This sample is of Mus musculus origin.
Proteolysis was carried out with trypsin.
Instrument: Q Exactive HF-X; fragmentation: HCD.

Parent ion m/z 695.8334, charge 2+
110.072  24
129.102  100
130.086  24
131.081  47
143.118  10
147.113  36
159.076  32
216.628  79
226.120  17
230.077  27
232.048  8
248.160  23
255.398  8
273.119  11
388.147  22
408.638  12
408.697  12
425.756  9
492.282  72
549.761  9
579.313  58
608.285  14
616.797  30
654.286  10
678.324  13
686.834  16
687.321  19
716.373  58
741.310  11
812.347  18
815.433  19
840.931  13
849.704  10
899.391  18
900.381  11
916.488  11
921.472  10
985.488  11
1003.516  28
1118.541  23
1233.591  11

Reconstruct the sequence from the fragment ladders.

From precursor m/z 695.8334 and charge 2+, the neutral mass comes to 1389.652 Da.

The y-ion series, read from the C-terminus, with a start of 19.018 (water plus a proton):
y1 147.113: +128.095 = K
y2 248.160: +101.047 = T
y4 492.282: +244.122 = a gap (could be F + P, or L/I + M, in either order)
y5 579.313: +87.031 = S
y6 716.373: +137.060 = H
y7 815.433: +99.060 = V
y8 916.488: +101.055 = T
y9 1003.516: +87.028 = S
y10 1118.541: +115.025 = D
From the final y ion to the whole peptide (MH+): 272.12 = residues not identified by this step

Reading from the N-terminal end, the b series starts at a proton (1.007):
b2 159.076: +158.069 = a gap (could be A + S, or G + T, in either order)
b3 273.119: +114.043 = N
b4 388.147: +115.028 = D
b ion 812.347: +424.200 = residues not identified by this step
b ion 899.391: +87.044 = S

What the steps support is [158.069 Da]NDSTVHS[244.122 Da]TK; they leave the rest open.

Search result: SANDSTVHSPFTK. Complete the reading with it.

158.069 Da is SA, whose residues add up to 158.069.
244.122 Da is PF, whose residues add up to 244.121.
Calculated mass 1389.652 Da; observed 1389.652 Da.

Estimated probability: 0.99
What each peak is: 147.113 = y(1) | 248.160 = y(2) | 492.282 = y(4) | 579.313 = y(5) | 716.373 = y(6) | 815.433 = y(7) | 916.488 = y(8) | 1003.516 = y(9) | 1118.541 = y(10) | 616.797 = y(11)++ | 159.076 = b(2) | 273.119 = b(3) | 388.147 = b(4) | 812.347 = b(8) | 899.391 = b(9) | 129.102 = y(1)-H2O | 130.086 = y(1)-NH3 | 608.285 = y(11)-NH3++ | 131.081 = a(2) | 686.834 = precursor-H2O++ | 687.321 = precursor-NH3++ | 230.077 = int. ND | 110.072 = immonium H